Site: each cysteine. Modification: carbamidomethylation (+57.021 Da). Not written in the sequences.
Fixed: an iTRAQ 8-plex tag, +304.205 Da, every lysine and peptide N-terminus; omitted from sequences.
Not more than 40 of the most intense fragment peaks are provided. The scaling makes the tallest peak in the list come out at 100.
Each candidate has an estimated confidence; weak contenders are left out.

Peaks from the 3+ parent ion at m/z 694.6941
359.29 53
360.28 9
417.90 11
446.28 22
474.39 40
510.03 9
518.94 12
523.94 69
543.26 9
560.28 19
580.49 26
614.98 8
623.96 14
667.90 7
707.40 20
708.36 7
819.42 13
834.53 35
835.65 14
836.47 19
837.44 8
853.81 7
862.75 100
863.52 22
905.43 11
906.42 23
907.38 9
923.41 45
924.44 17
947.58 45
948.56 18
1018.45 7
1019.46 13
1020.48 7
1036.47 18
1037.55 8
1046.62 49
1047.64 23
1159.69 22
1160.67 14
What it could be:
1) TGLEELVLSEM(+15.99)NSPSR (confidence 0.99)
Modified residues: oxidation on M11; Calculated monoisotopic mass: 2081.0617 Da; Precursor error: -0.6 ppm; Share of listed intensity explained: 95%; Backbone bonds with an ion: 9 of 15; Measured neutral mass: 2081.060 Da
Peak annotations:
y3	359.29
y3 M+1	360.28
b5^2	417.90
y4	446.28
b6^2	474.39
y9^2	518.94
b7^2	523.94
y5-NH3	543.26
y5	560.28
b8^2	580.49
b9-H2O^2	614.98
b9^2	623.96
y6	707.40
y6 M+1	708.36
y7-NH3 or b12^2	819.42
b5	834.53
b5 M+1	835.65
y7	836.47
y7 M+1	837.44
b13^2	862.75
y8-H2O	905.43
y8-NH3	906.42
y8-NH3 M+1	907.38
y8	923.41
y8 M+1	924.44
b6	947.58
b6 M+1	948.56
y9-H2O	1018.45
y9-NH3	1019.46
y9-NH3 M+1	1020.48
y9	1036.47
y9 M+1	1037.55
b7	1046.62
b7 M+1	1047.64
b8	1159.69
b8 M+1	1160.67

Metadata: The sample derives from Rattus rattus. The sample: material: INS-1E insulinoma cells; strain: INS-1E. For digestion, trypsin was used. For these measurements the instrument was LTQ Orbitrap Velos and fragmentation was done by CID. Expect fragment mass errors of up to 0.5 m/z.